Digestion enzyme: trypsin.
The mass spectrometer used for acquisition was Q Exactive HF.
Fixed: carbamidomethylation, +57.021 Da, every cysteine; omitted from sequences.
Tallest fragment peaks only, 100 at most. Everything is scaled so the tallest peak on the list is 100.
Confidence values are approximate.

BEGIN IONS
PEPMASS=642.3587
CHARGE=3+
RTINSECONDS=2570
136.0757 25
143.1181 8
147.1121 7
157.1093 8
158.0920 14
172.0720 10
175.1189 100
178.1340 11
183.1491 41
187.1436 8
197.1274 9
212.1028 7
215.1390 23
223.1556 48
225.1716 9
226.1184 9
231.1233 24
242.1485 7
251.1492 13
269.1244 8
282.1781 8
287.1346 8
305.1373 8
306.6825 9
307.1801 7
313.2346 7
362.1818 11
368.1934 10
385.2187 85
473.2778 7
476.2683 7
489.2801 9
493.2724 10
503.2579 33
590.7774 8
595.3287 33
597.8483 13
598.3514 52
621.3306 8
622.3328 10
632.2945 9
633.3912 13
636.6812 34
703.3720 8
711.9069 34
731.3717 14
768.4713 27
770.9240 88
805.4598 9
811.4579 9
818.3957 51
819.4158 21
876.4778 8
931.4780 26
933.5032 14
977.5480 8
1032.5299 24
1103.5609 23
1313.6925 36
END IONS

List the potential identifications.
RLDARPIATLSVEAQER (confidence 0.99)

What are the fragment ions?
y1-H2O (157.11), y1-NH3 (158.09), y1 (175.12), internal-TL-CO (187.14), internal-TL-H2O (197.13), internal-TL (215.14), internal-PIA (282.18), y2-NH3 (287.13), b5 2+ (306.68), b3-NH3 (368.19), b3 (385.22), b9-NH3 2+ (489.28), y4 (503.26), b5-NH3 (595.33), b11 2+ (597.85), y5 (632.29), precursor-NH3 3+ (636.68), b13 2+ (711.91), y6 (731.37), y14 2+ (770.92), b7-NH3 (805.46), b15 2+ (811.46), y7 (818.40), y16-NH3 2+ (876.48), y8 (931.48), b9-NH3 (977.55), y9 (1032.53), y10 (1103.56), y12 (1313.69)

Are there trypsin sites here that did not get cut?
n = 1; after R1.

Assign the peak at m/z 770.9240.
m/z 770.9240, ion y14 2+, the last 14 residues (ARPIATLSVEAQER), charge 2+.

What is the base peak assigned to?
m/z 175.1189 is labelled y1, which refers to the last residue (R), charge 1+.

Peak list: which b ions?
b3, b5, b11, b13 and b15.